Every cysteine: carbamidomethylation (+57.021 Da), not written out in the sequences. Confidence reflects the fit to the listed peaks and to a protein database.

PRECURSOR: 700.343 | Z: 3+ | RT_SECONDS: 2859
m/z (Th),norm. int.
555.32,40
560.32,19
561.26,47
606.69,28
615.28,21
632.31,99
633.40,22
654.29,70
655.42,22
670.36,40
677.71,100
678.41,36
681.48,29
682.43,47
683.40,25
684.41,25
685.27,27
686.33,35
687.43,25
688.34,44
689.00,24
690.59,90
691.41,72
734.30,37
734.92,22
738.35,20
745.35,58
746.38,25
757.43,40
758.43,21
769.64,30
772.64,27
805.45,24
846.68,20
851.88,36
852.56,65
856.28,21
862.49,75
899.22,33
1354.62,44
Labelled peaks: 561.26 -> y5; 632.31 -> y6 +A; 745.35 -> y7 +I; 772.64 -> y14^2; 555.32 -> b4; 670.36 -> b5 +D; 1354.62 -> b11; 677.71 -> b11^2; 734.30 -> b12^2 +I; 862.49 -> b15^2 +ANA; 615.28 -> y6-17; 633.40 -> y6+i; 746.38 -> y7+i
Peptide: [+27.9949]-KVWLDPNETNEIANANSR
Confidence in the match: 35%

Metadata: Source organism: Homo sapiens. Sample conditions: strain: JVM-3; material: cells; treatment: Siglec-7-Fc bait; extract: streptavidin pull-down of proximity-biotinylated proteins. The peptides result from digestion with trypsin. Run on LTQ Orbitrap Elite, fragmented with CID. Fragment masses are of low resolution, good to about 0.5 m/z.